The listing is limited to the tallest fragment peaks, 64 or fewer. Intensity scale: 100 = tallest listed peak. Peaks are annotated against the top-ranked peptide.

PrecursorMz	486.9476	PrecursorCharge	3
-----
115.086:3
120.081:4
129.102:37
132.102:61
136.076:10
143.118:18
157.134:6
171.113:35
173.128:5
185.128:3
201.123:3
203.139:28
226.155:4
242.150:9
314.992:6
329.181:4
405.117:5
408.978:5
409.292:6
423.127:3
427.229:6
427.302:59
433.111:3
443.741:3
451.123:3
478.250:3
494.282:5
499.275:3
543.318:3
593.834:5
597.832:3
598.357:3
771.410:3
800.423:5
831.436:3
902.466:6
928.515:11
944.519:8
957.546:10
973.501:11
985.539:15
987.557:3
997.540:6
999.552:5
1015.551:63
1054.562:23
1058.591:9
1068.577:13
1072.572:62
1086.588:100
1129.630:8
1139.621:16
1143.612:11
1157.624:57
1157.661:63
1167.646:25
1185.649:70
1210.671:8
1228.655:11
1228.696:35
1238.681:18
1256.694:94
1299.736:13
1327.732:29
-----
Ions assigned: {"132.102": "y1", "203.139": "y2", "171.113": "b2", "242.150": "b3", "329.181": "b4", "443.741": "b9++", "985.539": "b10", "1072.572": "b11", "1185.649": "b12", "1256.694": "b13", "1327.732": "b14", "185.128": "y2-H2O", "1054.562": "b11-H2O", "1167.646": "b12-H2O", "1238.681": "b13-H2O", "143.118": "a2", "957.546": "a10", "1157.661": "a12", "1228.696": "a13", "1299.736": "a14", "173.128": "int SL-CO", "201.123": "int SL"}
Peptide: VAASKERSGVSLAAL
Confidence in the match: 99%
Chemical formula: C62H111N19O21
Monoisotopic mass: 1457.8202 Da
Bonds covered: 9 of 14
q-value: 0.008
Neutral mass: 1457.821 Da

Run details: The sample was prepared from Homo sapiens. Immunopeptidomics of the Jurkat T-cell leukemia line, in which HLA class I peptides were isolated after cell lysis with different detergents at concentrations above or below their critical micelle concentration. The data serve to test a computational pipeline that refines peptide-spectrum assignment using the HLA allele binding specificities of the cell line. Detergent lysis, W6/32 anti-HLA class I immunoprecipitation, acid elution, reversed-phase prefractionation pooled into two fractions (odd/even), nano-UPLC-MS/MS on Orbitrap Fusion Lumos, unspecific cleavage, label-free. Recorded for this sample: strain: Jurkat; material: cells; health: T-cell acute lymphoblastic leukemia; treatment: lysis with sodium deoxycholate; dose: 0.25% (w/v); extract: HLA class I immunoprecipitation (W6/32); fraction: pooled odd fractions. Digestion enzyme: none used. Instrument used: Orbitrap Fusion Lumos.